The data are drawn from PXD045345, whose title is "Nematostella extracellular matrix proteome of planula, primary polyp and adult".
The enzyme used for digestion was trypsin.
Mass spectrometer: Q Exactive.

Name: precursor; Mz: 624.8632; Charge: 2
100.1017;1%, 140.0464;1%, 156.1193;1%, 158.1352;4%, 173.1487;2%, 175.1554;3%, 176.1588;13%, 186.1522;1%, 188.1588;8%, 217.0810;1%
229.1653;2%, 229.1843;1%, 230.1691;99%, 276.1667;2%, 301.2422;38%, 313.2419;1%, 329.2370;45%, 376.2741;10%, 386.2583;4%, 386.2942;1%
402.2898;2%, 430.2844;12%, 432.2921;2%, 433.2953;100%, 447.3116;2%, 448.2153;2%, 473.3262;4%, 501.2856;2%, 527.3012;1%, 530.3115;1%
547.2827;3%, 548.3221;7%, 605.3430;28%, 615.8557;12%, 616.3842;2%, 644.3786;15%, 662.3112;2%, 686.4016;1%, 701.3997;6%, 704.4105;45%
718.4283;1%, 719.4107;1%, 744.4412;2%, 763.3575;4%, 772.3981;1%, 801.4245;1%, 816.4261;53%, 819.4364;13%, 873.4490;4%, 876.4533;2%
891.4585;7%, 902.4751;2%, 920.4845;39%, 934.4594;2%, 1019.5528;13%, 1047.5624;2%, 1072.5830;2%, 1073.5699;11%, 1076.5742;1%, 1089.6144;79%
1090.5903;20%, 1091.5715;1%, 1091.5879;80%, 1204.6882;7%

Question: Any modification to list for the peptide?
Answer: Yes, this peptide carries a TMT 6/10/11-plex tag on the N-terminus and a TMT 6/10/11-plex tag on K8.

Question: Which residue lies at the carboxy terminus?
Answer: Lysine [K].

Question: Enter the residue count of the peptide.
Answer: The peptide is 8 residues long.

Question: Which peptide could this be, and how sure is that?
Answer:
- (tmt)-VTDVGDGK(tmt), 99%

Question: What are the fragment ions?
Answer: y1 (376.2741); y2 (433.2953); y3 (548.3221); y4 (605.3430); y5 (704.4105); y6 (819.4364); y7 (920.4845); b1 (329.2370); b2 (430.2844); b4 (644.3786); b5 (701.3997); b6 (816.4261); b7 (873.4490); y3-H2O (530.3115); y5-H2O (686.4016); y6-H2O (801.4245); y7-H2O (902.4751); b3-H2O (527.3012); a1 (301.2422); a2 (402.2898); a4 (616.3842); parent-H2O 2+ (615.8557); TD internal (217.0810); cleaved tag (230.1691)

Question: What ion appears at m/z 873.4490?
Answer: The identity of the m/z 873.4490 peak is b7: the first 7 residues (VTDVGDG), charge 1+.

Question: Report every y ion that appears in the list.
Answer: y1, y2, y3, y4, y5, y6 and y7.

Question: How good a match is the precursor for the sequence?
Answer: Expected m/z 624.8636; deviation -0.7 ppm.